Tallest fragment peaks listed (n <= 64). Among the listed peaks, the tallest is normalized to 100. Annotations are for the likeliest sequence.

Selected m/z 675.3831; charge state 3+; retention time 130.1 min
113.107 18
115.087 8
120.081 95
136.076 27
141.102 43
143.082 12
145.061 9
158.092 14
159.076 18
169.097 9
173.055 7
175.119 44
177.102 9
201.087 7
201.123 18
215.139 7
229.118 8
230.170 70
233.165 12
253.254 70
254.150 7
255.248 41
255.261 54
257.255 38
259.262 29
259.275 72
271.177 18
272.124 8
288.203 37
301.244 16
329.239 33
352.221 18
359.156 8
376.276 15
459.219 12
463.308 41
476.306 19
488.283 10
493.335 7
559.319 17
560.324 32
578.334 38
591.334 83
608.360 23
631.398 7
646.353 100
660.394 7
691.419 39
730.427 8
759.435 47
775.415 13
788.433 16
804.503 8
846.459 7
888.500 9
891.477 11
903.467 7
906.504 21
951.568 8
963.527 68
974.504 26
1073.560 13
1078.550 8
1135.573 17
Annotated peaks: 120.081: immonium F | 230.170: cleaved tag | 463.308: y2 | 691.419: y4 | 578.334: y3 | 560.324: y3-H2O | 974.504: b7 | 159.076: a2 | 376.276: y1 | 1073.560: b8 | 951.568: y6 | 804.503: y5
Putative peptide: ADLDSK(+229.16)DVFILDSK(+229.16) - secure
Modified residues: a TMT 6/10/11-plex tag on K6 and a TMT 6/10/11-plex tag on K14
Elemental formula: C85[13C]8H152N18[15N]2O29
Precursor mass error: +1.6 ppm
Cleavages seen: 7 of 13
Source protein: Actin-modulator (MGAL_10B002664, A0A8B6D0L8)
Location: 299-312
Precursor neutral mass: 2023.127 Da
Stretches of unproven order: A1-D7

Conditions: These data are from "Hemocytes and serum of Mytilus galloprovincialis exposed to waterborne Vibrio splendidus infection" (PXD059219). The sample was sourced from Mytilus galloprovincialis. Experimental condition: run type: fraction series; material: hemocytes; tmt mix: 5 control and 5 Vibrio splendidus infected pools; fraction: high pH fraction 4. Peptides were produced with trypsin as the protease. The instrument in this experiment was LTQ Orbitrap Elite.